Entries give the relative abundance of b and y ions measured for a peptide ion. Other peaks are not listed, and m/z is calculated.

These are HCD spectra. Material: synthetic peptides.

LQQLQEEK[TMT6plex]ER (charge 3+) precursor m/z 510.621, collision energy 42
175.119 = 100 = y1; 242.150 = 60 = b2; 304.162 = 9 = y2; 331.213 = 30 = y3++; 370.208 = 17 = b3; 395.735 = 32 = y4++;
460.256 = 32 = y5++; 524.285 = 40 = y6++; 580.827 = 67 = y7++; 644.857 = 77 = y8++; 661.419 = 7 = y3; 708.886 = 15 = y9++;
919.505 = 24 = y5; 1047.563 = 16 = y6; 1160.647 = 7 = y7

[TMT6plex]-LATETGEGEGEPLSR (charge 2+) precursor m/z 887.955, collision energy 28
175.119 = 35 = y1; 262.151 = 10 = y2; 343.254 = 77 = b1; 375.235 = 1 = y3; 414.291 = 47 = b2; 472.288 = 100 = y4;
515.339 = 20 = b3; 601.330 = 3 = y5; 644.382 = 29 = b4; 658.352 = 31 = y6; 745.429 = 11 = b5; 787.394 = 1 = y7;
802.451 = 4 = b6; 844.416 = 22 = y8; 931.493 = 15 = b7; 973.458 = 1 = y9; 988.515 = 3 = b8; 1030.480 = 4 = y10;
1117.557 = 8 = b9; 1131.528 = 8 = y11; 1174.579 = 2 = b10; 1260.570 = 1 = y12; 1303.621 = 10 = b11; 1361.618 = 2 = y13;
1432.655 = 3 = y14

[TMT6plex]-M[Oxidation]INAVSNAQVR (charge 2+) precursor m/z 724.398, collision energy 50
175.119 = 100 = y1; 274.187 = 16 = y2; 377.206 = 17 = b1; 402.246 = 7 = y3; 473.283 = 15 = y4; 490.290 = 4 = b2;
587.326 = 14 = y5; 604.333 = 11 = b3; 674.358 = 14 = y6; 675.370 = 13 = b4; 773.426 = 8 = y7; 774.438 = 4 = b5;
844.464 = 11 = y8; 958.506 = 9 = y9; 1071.591 = 8 = y10

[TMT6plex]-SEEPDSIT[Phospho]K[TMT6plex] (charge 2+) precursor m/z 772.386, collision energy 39
317.202 = 54 = b1; 376.276 = 100 = y1; 446.245 = 49 = b2; 575.287 = 75 = b3; 614.289 = 4 = y8++; 672.340 = 5 = b4;
757.406 = 9 = y4; 787.367 = 58 = b5; 874.399 = 14 = b6; 987.483 = 7 = b7

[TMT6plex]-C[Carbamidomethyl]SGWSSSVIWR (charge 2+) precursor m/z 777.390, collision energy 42
175.119 = 100 = y1; 361.198 = 17 = y2; 390.201 = 44 = b1; 474.282 = 8 = y3; 477.233 = 14 = b2; 534.254 = 28 = b3;
573.351 = 5 = y4; 660.383 = 3 = y5; 720.334 = 24 = b4; 747.415 = 7 = y6; 807.366 = 15 = b5; 834.447 = 8 = y7;
894.398 = 14 = b6; 981.430 = 29 = b7; 1020.526 = 3 = y8; 1077.548 = 5 = y9; 1080.498 = 14 = b8; 1164.580 = 7 = y10;
1193.582 = 4 = b9

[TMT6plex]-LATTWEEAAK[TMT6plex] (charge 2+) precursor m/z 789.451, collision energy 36
343.254 = 100 = b1; 376.276 = 92 = y1; 414.291 = 72 = b2; 447.313 = 49 = y2; 515.339 = 48 = b3; 518.350 = 54 = y3;
616.387 = 42 = b4; 647.393 = 42 = y4; 776.435 = 35 = y5; 802.466 = 20 = b5; 931.509 = 35 = b6; 962.514 = 36 = y6;
1060.551 = 41 = b7; 1063.562 = 32 = y7; 1131.588 = 29 = b8; 1164.610 = 37 = y8; 1202.625 = 23 = b9; 1235.647 = 46 = y9

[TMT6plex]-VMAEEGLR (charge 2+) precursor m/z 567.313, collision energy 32
175.119 = 95 = y1; 288.203 = 4 = y2; 329.239 = 66 = b1; 345.224 = 90 = y3; 460.279 = 31 = b2; 474.267 = 69 = y4;
531.316 = 30 = b3; 603.310 = 8 = y5; 660.359 = 95 = b4; 674.347 = 19 = y6; 789.401 = 83 = b5; 805.387 = 78 = y7;
846.423 = 100 = b6; 959.507 = 41 = b7

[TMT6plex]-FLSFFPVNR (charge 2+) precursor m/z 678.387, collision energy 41
175.119 = 97 = y1; 289.162 = 15 = y2; 377.239 = 89 = b1; 388.230 = 4 = y3; 485.283 = 52 = y4; 490.323 = 44 = b2;
577.355 = 91 = b3; 632.352 = 18 = y5; 724.423 = 100 = b4; 779.420 = 15 = y6; 866.452 = 31 = y7; 871.492 = 63 = b5;
968.544 = 2 = b6; 979.536 = 27 = y8; 1067.613 = 2 = b7